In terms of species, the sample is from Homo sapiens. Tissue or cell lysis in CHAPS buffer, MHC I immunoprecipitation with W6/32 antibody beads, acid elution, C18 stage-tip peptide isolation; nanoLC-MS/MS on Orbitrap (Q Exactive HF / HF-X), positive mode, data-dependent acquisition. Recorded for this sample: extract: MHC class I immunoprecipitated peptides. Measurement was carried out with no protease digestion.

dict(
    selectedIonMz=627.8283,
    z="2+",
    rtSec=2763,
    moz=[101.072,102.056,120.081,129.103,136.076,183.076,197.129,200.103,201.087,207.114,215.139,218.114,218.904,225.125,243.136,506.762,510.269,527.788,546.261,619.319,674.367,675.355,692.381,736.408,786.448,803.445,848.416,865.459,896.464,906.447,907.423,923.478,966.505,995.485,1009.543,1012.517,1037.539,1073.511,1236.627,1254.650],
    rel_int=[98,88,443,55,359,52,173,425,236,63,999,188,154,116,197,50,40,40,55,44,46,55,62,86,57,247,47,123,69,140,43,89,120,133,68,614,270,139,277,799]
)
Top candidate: ELFERKYAQA [99%]
Modified residues: none | Chemical formula: C57H87N15O17 | Intensity explained: 79% | Measured neutral mass: 1253.642 Da
Identified fragments:
ion	m/z
imm Q	101.072
a1	102.056
imm F	120.081
imm Y	136.076
y2-H2O	200.103
y2-NH3	201.087
a2	215.139
y2	218.114
b2-H2O	225.125
b2	243.136
y8^2+	506.762
b8-H2O^2+	510.269
precursor-NH3^2+	619.319
b5	675.355
y6	736.408
b6	803.445
y7-NH3	848.416
y7	865.459
b7	966.505
y8-NH3	995.485
a8	1009.543
y8	1012.517
b8	1037.539
precursor	1254.650